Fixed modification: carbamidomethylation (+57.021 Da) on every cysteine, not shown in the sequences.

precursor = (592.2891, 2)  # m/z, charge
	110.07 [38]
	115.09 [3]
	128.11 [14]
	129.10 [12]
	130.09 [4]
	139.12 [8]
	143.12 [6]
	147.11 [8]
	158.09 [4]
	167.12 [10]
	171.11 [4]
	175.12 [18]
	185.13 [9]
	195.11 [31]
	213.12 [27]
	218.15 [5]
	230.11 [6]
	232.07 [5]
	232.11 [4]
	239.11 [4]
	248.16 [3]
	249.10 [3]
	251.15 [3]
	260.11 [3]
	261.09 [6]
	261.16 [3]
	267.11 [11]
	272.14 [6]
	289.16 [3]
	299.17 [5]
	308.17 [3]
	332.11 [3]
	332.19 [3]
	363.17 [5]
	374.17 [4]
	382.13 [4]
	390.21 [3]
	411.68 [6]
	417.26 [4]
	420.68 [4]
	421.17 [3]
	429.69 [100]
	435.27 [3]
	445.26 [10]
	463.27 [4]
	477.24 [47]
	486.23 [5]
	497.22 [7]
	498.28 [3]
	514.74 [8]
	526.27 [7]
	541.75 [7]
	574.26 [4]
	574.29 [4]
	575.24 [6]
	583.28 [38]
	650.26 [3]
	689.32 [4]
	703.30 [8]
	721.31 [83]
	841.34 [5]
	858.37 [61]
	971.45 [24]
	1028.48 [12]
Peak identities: 175.12 y1; 289.16 y2; 390.21 y3; 477.24 y4; 721.31 y6; 858.37 y7; 429.69 y7++; 971.45 y8; 486.23 y8++; 1028.48 y9; 514.74 y9++; 213.12 b2; 463.27 b4; 158.09 y1-NH3; 272.14 y2-NH3; 574.26 y5-H2O; 575.24 y5-NH3; 703.30 y6-H2O; 841.34 y7-NH3; 420.68 y7-H2O++; 421.17 y7-NH3++; 195.11 b2-H2O; 445.26 b4-H2O; 574.29 b5-H2O; 689.32 b6-H2O; 128.11 a1; 185.13 a2; 435.27 a4; 583.28 precursor-H2O++; 143.12 GI-CO internal; 171.11 GI internal; 239.11 HE-CO internal; 249.10 HE-H2O internal; 251.15 IH internal; 267.11 HE internal; 308.17 GIH internal; 332.11 EDS internal; 382.13 HED internal; 110.07 imm. H
Plausible peptides:
  [Acetyl]-LGIHEDSTNR | 0.99
PTMs: acetylation on the N-terminus | Elemental formula: C48H78N16O19 | Precursor mass error: +0.6 ppm | Bonds covered: 8 of 9 | From protein: Heat shock protein HSP 90-beta (HSP90AB1, P08238) | Protein's organism: Homo sapiens | Observed mass: 1182.564 Da | Stretches of unproven order: E5-D6

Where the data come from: Species of origin: Homo sapiens. Sample details: clinical group: histologically normal; time: adult; material: ovary; extract: SDS-PAGE gel protein fractionation; method: gel fractionation, LTQ Orbitrap Elite; fraction: 10. Protease used: trypsin. Fragmentation mode: HCD.